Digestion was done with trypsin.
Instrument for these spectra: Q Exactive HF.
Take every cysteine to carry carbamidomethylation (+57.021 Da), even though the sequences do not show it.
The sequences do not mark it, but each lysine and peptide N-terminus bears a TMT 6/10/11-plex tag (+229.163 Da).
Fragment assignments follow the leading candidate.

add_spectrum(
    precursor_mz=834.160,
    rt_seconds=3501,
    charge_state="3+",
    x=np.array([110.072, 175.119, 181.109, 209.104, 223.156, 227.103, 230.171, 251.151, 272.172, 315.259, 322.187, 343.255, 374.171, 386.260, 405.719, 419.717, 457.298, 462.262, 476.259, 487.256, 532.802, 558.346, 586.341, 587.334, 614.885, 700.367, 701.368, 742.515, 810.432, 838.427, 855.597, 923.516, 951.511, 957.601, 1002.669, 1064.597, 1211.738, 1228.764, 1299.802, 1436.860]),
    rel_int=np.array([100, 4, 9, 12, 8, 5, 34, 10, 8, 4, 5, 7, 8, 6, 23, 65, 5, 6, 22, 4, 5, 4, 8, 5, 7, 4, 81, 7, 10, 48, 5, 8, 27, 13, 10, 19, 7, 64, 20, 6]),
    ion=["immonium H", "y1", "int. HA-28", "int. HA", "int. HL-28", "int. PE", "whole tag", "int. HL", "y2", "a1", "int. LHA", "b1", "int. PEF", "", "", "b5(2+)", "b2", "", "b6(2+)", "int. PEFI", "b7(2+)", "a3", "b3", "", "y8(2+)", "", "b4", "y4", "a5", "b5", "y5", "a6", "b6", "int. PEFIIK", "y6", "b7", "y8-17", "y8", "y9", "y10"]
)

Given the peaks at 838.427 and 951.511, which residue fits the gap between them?
That is a gap of 113.084, so it matches leucine or isoleucine (L/I) (residue mass 113.084).

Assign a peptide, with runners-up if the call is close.
LNEDHLLHAPEFIIKPR
Match probability: 0.99
Also possible: none in contention

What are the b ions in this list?
b1, b2, b3, b4, b5, b6 and b7.

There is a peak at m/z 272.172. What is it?
The ion observed at m/z 272.172 is y2. It represents the last 2 residues (PR), charge 1+.

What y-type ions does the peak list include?
y1, y2, y4, y5, y6, y8, y9 and y10.